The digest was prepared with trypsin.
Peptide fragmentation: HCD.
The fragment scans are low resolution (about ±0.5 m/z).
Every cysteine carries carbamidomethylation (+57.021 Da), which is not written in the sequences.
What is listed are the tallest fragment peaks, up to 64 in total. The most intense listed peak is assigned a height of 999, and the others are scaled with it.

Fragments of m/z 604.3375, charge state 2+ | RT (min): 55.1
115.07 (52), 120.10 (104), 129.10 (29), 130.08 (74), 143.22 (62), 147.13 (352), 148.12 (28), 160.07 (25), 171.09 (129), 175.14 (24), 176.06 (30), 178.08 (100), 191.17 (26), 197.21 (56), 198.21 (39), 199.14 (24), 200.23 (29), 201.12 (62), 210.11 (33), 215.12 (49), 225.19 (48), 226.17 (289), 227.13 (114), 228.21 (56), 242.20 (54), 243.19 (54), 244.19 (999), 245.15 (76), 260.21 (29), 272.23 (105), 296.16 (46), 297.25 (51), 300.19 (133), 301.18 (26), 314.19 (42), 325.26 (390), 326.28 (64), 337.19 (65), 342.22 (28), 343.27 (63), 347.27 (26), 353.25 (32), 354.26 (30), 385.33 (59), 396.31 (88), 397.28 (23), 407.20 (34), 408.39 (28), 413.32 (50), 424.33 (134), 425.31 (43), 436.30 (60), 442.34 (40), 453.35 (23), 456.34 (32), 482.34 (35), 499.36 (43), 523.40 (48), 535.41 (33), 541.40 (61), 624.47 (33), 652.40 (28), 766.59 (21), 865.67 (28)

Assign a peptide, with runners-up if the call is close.
VAELQPQVVPQ
Estimated confidence: very strong, 99%

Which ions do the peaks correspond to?
- 147.13: y1
- 244.19: y2
- 343.27: y3
- 442.34: y4
- 171.09: b2
- 300.19: b3
- 413.32: b4
- 541.40: b5
- 766.59: b7
- 865.67: b8
- 129.10: y1-H2O
- 130.08: y1-NH3
- 226.17: y2-H2O
- 325.26: y3-H2O
- 424.33: y4-H2O
- 396.31: b4-NH3
- 523.40: b5-H2O
- 143.22: a2
- 272.23: a3
- 385.33: a4
- 397.28: b4-NH3 13C